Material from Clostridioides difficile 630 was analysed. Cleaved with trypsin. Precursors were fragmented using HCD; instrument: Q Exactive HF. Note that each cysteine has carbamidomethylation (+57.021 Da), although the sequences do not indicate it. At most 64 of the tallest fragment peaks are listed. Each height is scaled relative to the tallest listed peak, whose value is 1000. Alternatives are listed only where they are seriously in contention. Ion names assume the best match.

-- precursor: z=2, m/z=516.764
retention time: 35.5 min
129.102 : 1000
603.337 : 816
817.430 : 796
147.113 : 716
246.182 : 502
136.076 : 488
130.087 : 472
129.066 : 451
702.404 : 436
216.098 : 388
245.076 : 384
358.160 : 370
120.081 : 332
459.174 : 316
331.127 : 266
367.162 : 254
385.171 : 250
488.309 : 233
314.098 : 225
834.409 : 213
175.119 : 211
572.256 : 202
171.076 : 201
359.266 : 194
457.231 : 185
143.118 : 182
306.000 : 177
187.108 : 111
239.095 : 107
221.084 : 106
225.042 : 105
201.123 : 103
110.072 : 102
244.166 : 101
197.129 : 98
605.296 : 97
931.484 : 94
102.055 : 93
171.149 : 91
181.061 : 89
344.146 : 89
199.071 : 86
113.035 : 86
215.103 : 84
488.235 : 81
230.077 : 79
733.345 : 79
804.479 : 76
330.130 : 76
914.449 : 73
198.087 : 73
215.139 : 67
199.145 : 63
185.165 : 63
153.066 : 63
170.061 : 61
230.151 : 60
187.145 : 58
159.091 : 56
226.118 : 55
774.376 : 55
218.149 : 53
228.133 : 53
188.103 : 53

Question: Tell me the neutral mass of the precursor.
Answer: 1031.513 Da [(m/z − 1.00728) × 2].

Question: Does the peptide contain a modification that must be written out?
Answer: No, none to report.

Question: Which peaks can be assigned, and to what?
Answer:
m/z 102.055: imm(E)
m/z 129.102: y1-H2O
m/z 130.087: y1-NH3
m/z 147.113: y1
m/z 187.108: int DV-CO
m/z 188.103: a2
m/z 198.087: b2-H2O
m/z 199.071: b2-NH3
m/z 215.103: int DV
m/z 216.098: b2
m/z 230.077: int ND
m/z 245.076: int DE
m/z 246.182: y2
m/z 314.098: b3-NH3
m/z 330.130: int DVD
m/z 331.127: b3
m/z 344.146: int VDE
m/z 358.160: int DEI
m/z 359.266: y3
m/z 457.231: y8-H2O++
m/z 459.174: int DVDE
m/z 488.309: y4
m/z 603.337: y5
m/z 702.404: y6
m/z 817.430: y7
m/z 914.449: y8-NH3
m/z 931.484: y8

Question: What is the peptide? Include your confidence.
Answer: TNDVDEIVK
Match confidence: 99%
Also possible: -